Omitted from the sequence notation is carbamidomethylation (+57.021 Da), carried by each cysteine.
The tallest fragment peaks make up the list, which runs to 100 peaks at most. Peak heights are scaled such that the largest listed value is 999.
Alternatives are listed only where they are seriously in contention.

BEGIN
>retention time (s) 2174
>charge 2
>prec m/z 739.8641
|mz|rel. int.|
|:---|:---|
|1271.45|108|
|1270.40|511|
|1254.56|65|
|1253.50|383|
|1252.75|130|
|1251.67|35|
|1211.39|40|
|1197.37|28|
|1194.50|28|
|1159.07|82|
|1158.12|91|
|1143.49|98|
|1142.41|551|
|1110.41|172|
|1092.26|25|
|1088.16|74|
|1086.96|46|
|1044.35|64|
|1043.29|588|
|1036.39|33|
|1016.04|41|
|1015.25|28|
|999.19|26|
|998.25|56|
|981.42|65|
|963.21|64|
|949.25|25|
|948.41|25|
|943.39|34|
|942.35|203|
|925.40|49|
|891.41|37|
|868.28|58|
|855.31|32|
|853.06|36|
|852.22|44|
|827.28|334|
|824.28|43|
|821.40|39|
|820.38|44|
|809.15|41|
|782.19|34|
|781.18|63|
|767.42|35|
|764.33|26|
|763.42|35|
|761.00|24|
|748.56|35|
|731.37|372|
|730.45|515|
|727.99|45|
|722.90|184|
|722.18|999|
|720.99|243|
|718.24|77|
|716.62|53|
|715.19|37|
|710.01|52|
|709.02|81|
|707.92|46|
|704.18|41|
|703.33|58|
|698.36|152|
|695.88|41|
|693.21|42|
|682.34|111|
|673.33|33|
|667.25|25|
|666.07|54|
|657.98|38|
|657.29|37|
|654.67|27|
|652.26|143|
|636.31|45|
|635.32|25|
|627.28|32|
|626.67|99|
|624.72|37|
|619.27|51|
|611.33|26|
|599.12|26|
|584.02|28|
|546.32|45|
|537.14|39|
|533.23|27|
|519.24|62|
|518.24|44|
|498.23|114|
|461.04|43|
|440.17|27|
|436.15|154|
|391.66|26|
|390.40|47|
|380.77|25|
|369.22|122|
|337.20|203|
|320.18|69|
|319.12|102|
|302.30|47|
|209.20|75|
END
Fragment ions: 1043.29 is y9 | 1142.41 is y10 | 730.45 is prec-H2O++ | 1270.40 is y11 | 1253.50 is y11-NH3 | 827.28 is y7 | 337.20 is b3 | 942.35 is y8 | 1110.41 is b10 | 436.15 is b4 | 698.36 is y6 | 652.26 is b6 | 369.22 is y3 | 498.23 is y4 | 1271.45 is y11 isotope | 319.12 is b3-H2O | 1143.49 is y10 isotope | 1254.56 is y11-NH3 isotope | 981.42 is b9 | 1044.35 is y9 isotope | 781.18 is b7 | 519.24 is b5-H2O | 868.28 is b8 | 925.40 is y8-NH3 | 537.14 is b5 | 943.39 is y8 isotope | 782.19 is b7 isotope | 1197.37 is b11 | 611.33 is y5
Proposed sequence: AHQVTDESLESTR(+6.02)
Confidence: confident, 99%
Theoretical neutral mass: 1477.7104 Da
Error: +2.2 ppm
Bond coverage: 10 of 12
Protein: Synaptosomal-associated protein 23 (Snap23, O09044)
Protein positions: 13-25
Neutral mass: 1477.714 Da

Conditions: Sample organism: Mus musculus. Conditions of this sample: strain: TtT/GF; material: cultured cells; silac mix: vehicle (light) and TGFβ (heavy); fraction: fraction 5. The proteins had been digested by trypsin. Mass spectrometer: LTQ Orbitrap. Fragments were measured at unit resolution, so match them within 0.5 m/z.